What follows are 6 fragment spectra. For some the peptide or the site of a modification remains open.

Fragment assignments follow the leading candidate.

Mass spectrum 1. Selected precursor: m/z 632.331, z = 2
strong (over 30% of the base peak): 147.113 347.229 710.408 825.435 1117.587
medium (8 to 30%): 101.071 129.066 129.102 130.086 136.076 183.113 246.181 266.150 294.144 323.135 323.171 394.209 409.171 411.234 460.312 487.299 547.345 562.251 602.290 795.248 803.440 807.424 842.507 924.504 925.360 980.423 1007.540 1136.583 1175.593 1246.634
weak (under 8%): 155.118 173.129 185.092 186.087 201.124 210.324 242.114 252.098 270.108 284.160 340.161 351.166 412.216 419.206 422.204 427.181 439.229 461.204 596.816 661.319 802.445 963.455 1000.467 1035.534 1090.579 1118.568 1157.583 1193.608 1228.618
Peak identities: 825.435 = y7; 147.113 = y1; 347.229 = y3; 710.408 = y6; 1117.587 = y10-18; 101.071 = a2; 129.066 = b2; 547.345 = y5; 924.504 = y8; 129.102 = y1-18; 246.181 = y2; 1175.593 = y11-17; 130.086 = y1-17; 460.312 = y4; 1007.540 = y9; 323.135 = b4-17; 136.076 = Imm-Y; 183.113 = internal-T[-18.0106]V; 807.424 = y7-18; 411.234 = a5; 422.204 = b5-17; 173.129 = internal-SI-28; 340.161 = b4; 1118.568 = y10-17; 439.229 = b5; 596.816 = y11(2+); 1000.467 = b10-18; 461.204 = internal-T[-18.0106]VDY; 186.087 = internal-GQ; 201.124 = internal-SI; 155.118 = internal-T[-18.0106]V-28
Call: AGQT[-18.0106]VDYSITVK (0.90)
Calculated mass: 1262.6507 Da; Taxon: Nitrososphaera viennensis; Precursor neutral mass: 1262.647 Da

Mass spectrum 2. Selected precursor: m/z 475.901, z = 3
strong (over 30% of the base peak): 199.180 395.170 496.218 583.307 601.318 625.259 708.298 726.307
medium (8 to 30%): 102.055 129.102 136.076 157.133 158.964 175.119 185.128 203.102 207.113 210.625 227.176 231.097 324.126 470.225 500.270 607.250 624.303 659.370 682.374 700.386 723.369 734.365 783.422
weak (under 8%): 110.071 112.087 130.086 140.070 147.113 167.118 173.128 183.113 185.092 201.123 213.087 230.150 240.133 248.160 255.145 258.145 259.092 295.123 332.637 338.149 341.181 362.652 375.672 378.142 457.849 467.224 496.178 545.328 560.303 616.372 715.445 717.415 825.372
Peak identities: 496.218 = y4; 726.307 = y6; 625.259 = y5; 601.318 = b5; 395.170 = y3; 583.307 = b5-18; 708.298 = y6-18; 607.250 = y5-18; 700.386 = b6; 682.374 = b6-18; 203.102 = internal-TE-28; 102.055 = Imm-E; 231.097 = internal-TE; 175.119 = y1; 500.270 = b4; 470.225 = prec-17(3+); 783.422 = b7-18; 201.123 = internal-TV; 173.128 = internal-TV-28; 258.145 = b2; 185.092 = b3-18(2+); 378.142 = y3-17; 183.113 = internal-TV-18; 213.087 = internal-TE-18; 338.149 = y2; 259.092 = internal-EE; 230.150 = a2; 240.133 = b2-18; 112.087 = Imm-R-17; 825.372 = y7
Call: KEELTVTETGM[+31.9898]R (0.90)
Calculated mass: 1424.6817 Da; Taxon: Nitrososphaera viennensis; Precursor neutral mass: 1424.681 Da

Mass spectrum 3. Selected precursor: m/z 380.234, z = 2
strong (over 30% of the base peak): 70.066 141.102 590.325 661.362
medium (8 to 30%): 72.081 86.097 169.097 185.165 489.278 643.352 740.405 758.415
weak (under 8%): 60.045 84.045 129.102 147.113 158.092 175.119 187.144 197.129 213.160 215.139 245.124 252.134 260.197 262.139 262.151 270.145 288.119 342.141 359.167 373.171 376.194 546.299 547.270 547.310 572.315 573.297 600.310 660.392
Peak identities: 72.081 = Imm-V; 86.097 = Imm-L/I; 185.165 = a2; 547.310 = y5; 147.113 = y1; 213.160 = b2; 660.392 = y6; 129.102 = y1-18; 260.197 = y2
Call: VIDATLK (0.55); else another sequence or form (0.45)
Precursor neutral mass: 758.453 Da

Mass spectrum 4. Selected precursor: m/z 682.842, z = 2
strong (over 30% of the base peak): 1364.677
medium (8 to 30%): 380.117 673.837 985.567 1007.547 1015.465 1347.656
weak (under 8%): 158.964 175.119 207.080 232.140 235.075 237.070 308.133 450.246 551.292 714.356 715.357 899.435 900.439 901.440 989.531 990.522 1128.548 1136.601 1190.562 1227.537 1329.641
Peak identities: no assignments
Call: no reliable match
Precursor neutral mass: 1363.669 Da

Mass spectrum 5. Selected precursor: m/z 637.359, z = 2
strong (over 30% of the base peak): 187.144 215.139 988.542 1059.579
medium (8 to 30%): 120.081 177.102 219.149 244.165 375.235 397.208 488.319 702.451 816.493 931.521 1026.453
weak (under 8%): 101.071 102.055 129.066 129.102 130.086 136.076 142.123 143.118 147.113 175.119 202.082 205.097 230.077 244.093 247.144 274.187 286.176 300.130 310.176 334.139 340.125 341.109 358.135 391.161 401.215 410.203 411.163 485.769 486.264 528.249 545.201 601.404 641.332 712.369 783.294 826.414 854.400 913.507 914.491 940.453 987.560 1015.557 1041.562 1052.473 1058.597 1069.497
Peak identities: 187.144 = a2; 1059.579 = y10; 988.542 = y9; 215.139 = b2; 816.493 = y7; 931.521 = y8; 702.451 = y6; 375.235 = y3; 488.319 = y4; 601.404 = y5; 175.119 = y1; 1041.562 = y10-18; 101.071 = internal-AG-28; 286.176 = b3; 913.507 = y8-18; 358.135 = internal-AGN[+0.9840]N; 230.077 = internal-N[+0.9840]N; 274.187 = y2; 129.066 = internal-AG; 485.769 = y9-18(2+); 244.093 = internal-AGN[+0.9840]; 914.491 = y8-17; 486.264 = y9-17(2+); 202.082 = internal-N[+0.9840]N-28
Call: TIAGN[+0.9840]NTLITVR (0.98)
Calculated mass: 1272.7038 Da; Taxon: Nitrososphaera viennensis; Precursor neutral mass: 1272.703 Da

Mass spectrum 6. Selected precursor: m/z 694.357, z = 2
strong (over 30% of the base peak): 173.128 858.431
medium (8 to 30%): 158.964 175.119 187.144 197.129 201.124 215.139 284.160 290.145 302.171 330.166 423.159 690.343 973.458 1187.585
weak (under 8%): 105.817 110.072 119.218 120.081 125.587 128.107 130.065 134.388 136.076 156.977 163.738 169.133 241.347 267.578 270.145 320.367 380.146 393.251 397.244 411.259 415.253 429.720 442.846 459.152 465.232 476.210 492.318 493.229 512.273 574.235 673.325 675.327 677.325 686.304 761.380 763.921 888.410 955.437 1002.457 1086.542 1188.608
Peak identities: 858.431 = y8; 173.128 = a2; 973.458 = y9; 330.166 = internal-TLD; 201.124 = b2; 284.160 = b3-18; 302.171 = b3; 197.129 = internal-IT-18; 187.144 = internal-IT-28; 175.119 = y1; 290.145 = y2; 1187.585 = y11; 215.139 = internal-IT; 690.343 = y6; 1086.542 = y10; 761.380 = y7; 429.720 = y8(2+); 476.210 = y4; 397.244 = b4-18; 270.145 = internal-PAT; 955.437 = y9-18; 512.273 = b5-18; 415.253 = b4
Call: SITLDPATIADDR (0.99)
Calculated mass: 1386.6991 Da; Taxon: Nitrososphaera viennensis; Precursor neutral mass: 1386.699 Da

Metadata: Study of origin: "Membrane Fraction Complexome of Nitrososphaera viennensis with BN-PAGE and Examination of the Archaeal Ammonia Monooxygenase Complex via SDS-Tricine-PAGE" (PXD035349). Sample: Nitrososphaera viennensis EN76. The digesting enzyme was trypsin. Mass spectrometer: Q Exactive HF. Note that fragments of known charge are reported as if singly charged.